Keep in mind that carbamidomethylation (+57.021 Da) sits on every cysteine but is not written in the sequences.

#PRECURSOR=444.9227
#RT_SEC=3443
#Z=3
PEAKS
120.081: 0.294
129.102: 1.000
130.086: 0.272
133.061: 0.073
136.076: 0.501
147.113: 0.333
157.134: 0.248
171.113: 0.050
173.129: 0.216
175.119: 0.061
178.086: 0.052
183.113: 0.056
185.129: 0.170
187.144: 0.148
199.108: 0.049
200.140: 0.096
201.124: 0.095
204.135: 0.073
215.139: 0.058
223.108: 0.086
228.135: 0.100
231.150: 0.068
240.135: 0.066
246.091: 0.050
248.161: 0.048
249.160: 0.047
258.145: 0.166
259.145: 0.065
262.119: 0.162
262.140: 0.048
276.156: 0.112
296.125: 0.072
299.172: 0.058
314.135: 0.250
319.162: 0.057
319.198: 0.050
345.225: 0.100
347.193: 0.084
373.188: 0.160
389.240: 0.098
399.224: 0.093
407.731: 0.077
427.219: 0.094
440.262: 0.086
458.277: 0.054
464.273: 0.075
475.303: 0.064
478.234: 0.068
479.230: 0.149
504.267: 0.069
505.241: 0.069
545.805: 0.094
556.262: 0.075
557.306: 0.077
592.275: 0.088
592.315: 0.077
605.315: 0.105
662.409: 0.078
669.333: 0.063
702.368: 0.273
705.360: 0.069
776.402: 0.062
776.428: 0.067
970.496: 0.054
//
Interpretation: KFNLKPTDLEK
P(correct): 0.99
PTMs: none
Elemental formula: C61H101N15O18
Calculated mass: 1331.7449 Da
Error: +1.0 ppm
Share of listed intensity explained: 44%
Bond coverage: 6 of 10
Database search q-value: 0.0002
Measured neutral mass: 1331.746 Da
Order not shown by the fragments: K1-K5
Marked peaks:
imm F 120.081
y1-H2O 129.102
y1-NH3 130.086
y1 147.113
y2-H2O 258.145
b2-NH3 259.145
y2 276.156
internal-PTD-H2O 296.125
internal-PTD 314.135
b3-NH3 373.188
y3 389.240
internal-PTDL 427.219
y4 504.267
internal-PTDLE 556.262
y5 605.315
y6 702.368

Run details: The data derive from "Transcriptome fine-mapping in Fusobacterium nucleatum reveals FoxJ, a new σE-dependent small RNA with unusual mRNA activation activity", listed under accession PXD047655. The biological source of the sample is Fusobacterium nucleatum subsp. nucleatum ATCC 23726. The enzyme used for digestion was trypsin. Spectra from Orbitrap Fusion, fragmentation method HCD.